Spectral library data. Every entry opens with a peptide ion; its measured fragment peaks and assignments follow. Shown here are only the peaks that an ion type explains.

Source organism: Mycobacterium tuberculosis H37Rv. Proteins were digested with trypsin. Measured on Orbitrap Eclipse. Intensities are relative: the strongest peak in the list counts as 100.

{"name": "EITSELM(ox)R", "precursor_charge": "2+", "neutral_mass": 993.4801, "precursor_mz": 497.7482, "ions": [[158.092, 13, "y1-NH3"], [175.119, 66, "y1"], [215.139, 100, "a2"], [225.123, 11, "b2-H2O"], [322.155, 10, "y2"], [326.170, 14, "b3-H2O"], [371.241, 22, "y3-CH4SO"], [435.241, 25, "y3"], [500.283, 25, "y4-CH4SO"], [564.283, 32, "y4"], [651.315, 45, "y5"], [688.364, 98, "y6-CH4SO"], [752.362, 54, "y6"]]}
ID confidence: 99%

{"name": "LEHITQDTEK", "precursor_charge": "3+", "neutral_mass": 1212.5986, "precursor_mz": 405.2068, "ions": [[110.071, 96, "immonium H"], [129.102, 67, "y1-H2O"], [130.086, 42, "y1-NH3"], [147.113, 58, "y1"], [215.139, 75, "a2"], [258.145, 41, "y2-H2O"], [377.203, 46, "y3"], [380.194, 100, "b3"], [486.247, 21, "y8(2+)"], [492.230, 28, "y4"], [576.317, 16, "b5-H2O"], [602.282, 18, "y5-H2O"], [603.265, 30, "y5-NH3"], [703.328, 14, "y6-H2O"], [721.340, 24, "y6"], [817.400, 16, "y7-NH3"], [834.417, 24, "y7"]]}
ID confidence: 99%

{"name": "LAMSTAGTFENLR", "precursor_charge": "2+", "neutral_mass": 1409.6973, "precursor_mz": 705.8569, "ions": [[120.081, 29, "immonium F"], [157.133, 31, "a2"], [175.118, 44, "y1"], [185.128, 43, "b2"], [678.353, 28, "y5"], [779.397, 33, "y6"], [836.423, 100, "y7"], [907.459, 80, "y8"], [1008.502, 60, "y9"], [1095.539, 77, "y10"]]}
ID confidence: 99%

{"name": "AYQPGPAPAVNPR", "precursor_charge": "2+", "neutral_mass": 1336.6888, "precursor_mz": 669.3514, "ions": [[136.076, 15, "immonium Y"], [155.082, 5, "internal PG"], [175.119, 8, "y1"], [207.113, 26, "a2"], [235.108, 10, "b2"], [252.135, 8, "internal PGP"], [323.172, 8, "internal PGPA"], [327.191, 15, "y6(2+)"], [363.167, 11, "b3"], [386.211, 4, "y3"], [411.236, 9, "y8(2+)"], [488.273, 15, "y10(2+)"], [653.375, 52, "y6"], [821.465, 18, "y8"], [878.483, 17, "y9"], [975.539, 100, "y10"]]}
ID confidence: 99%